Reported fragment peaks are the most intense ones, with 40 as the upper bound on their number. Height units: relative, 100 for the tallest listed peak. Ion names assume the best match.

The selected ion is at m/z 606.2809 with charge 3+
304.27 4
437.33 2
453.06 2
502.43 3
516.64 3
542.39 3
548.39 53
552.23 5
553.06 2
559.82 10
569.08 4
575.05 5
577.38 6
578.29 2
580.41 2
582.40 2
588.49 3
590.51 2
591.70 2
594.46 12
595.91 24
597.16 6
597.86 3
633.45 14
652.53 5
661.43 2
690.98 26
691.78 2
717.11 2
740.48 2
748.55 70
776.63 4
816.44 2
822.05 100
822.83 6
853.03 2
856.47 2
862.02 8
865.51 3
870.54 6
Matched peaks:
y9^2: 502.43
y10^2: 559.82
y11^2: 633.45
y12^2: 690.98
y13^2: 748.55
y14^3: 548.39
y15^2: 865.51
b5: 552.23
y14^2 or b15^2: 822.05
Interpretation: SSFDDFDNEVSASLKR [almost certain]
PTMs: none | Theoretical neutral mass: 1815.8275 Da | Precursor mass error: -3.7 ppm | Matched intensity: 69% | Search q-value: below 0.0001 | From protein: Uncharacterized protein (BEMITA_LOCUS2894, A0A9P0A067) | Protein positions: 148-163 | Taxon: Bemisia tabaci | Measured neutral mass: 1815.821 Da | Residues whose order the peaks leave open: N8-R16

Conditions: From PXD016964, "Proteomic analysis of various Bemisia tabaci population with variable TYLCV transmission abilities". The sample derives from Bemisia tabaci. Recorded for this sample: material: whole adult insects; medium: cotton seedlings. The protease here was trypsin. Instrument used: LTQ Orbitrap Velos. Low-resolution MS/MS; allow 0.5 m/z on fragment masses.